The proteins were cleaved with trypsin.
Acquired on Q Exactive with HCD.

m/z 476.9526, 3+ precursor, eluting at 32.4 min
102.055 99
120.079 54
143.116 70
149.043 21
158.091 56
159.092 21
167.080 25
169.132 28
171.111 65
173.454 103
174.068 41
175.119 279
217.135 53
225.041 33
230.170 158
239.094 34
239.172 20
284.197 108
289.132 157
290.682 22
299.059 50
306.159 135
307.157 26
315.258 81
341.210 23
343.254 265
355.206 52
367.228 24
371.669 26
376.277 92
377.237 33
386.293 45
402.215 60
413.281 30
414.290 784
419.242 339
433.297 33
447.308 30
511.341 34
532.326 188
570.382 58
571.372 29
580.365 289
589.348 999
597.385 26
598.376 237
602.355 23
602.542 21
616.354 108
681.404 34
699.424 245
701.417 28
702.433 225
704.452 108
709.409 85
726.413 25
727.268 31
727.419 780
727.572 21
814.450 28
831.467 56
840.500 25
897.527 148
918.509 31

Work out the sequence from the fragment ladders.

The 3+ precursor ion, m/z 476.9526, has neutral mass 1427.836 Da.

Take water plus a proton (19.018) as the start and read the y series from the C-terminus:
y1 175.119: +156.101 = R
y2 306.159: +131.040 = M
y3 419.242: +113.083 = L/I
y4 532.326: +113.084 = L/I
y5 589.348: +57.022 = G
y6 702.433: +113.085 = L/I
y7 831.467: +129.034 = E
y8 918.509: +87.042 = S
What remains between the final y ion and the whole peptide (MH+)? 510.33 = a stretch of undetermined residues

The b series is read from the N-terminus and starts from a proton (1.007):
b1 343.254: +342.247 = L/I with the terminal +229.16
b2 414.290: +71.036 = A
b3 511.341: +97.051 = P
b4 598.376: +87.035 = S
b5 727.419: +129.043 = E
b6 840.500: +113.081 = L/I
b7 897.527: +57.027 = G

Answer: the peptide is [TMT6plex]-IAPSELGILMR, with calculated mass 1427.837 Da. Note that the steps do not separate L from I.

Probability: 99%
Identified fragments: {"y1+": 175.119, "y2+": 306.159, "y3+": 419.242, "y4+": 532.326, "y5+": 589.348, "y6+": 702.433, "y7+": 831.467, "y8+": 918.509, "b1+": 343.254, "b2+": 414.290, "b3+": 511.341, "b4+": 598.376, "b5+": 727.419, "b6+": 840.500, "b7+": 897.527, "y1-NH3+": 158.091, "y2-NH3+": 289.132, "y3-NH3+": 402.215, "y7-NH3+": 814.450, "b4-H2O+": 580.365, "b5-H2O+": 709.409, "a1+": 315.258, "a2+": 386.293, "a4+": 570.382, "a5+": 699.424, "internal LG-CO": 143.116, "internal LG": 171.111, "internal LGI": 284.197, "imm E": 102.055, "whole tag": 230.170}